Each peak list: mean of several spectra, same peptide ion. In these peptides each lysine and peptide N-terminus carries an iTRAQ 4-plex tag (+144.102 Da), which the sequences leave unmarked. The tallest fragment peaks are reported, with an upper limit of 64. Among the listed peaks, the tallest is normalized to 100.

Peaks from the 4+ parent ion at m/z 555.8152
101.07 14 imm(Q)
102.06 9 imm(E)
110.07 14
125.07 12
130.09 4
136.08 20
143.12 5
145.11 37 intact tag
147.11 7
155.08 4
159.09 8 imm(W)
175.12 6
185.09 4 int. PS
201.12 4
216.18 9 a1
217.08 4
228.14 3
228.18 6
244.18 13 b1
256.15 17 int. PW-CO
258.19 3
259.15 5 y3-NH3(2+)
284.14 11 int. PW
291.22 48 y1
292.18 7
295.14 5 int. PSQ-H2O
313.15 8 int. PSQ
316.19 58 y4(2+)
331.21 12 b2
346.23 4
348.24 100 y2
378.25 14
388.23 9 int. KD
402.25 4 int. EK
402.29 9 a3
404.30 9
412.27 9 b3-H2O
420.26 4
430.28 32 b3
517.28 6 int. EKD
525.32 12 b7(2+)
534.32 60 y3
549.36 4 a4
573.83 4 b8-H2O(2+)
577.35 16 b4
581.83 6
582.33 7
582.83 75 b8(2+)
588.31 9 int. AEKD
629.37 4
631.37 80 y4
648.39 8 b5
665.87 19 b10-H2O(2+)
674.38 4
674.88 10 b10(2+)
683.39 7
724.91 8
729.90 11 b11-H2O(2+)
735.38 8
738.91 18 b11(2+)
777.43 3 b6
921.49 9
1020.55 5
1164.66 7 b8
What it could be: {"VSVFAEKDPSQIPWGK": "99%"}
Mods: only the fixed ones
Molecular formula: C95[13C]9H162N23[15N]3O27
Monoisotopic mass: 2219.2316 Da
Share of listed intensity explained: 80%
Stretches of unproven order: P9-S10

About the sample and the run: Sample organism: Plasmodium falciparum. How were the ions fragmented? By HCD.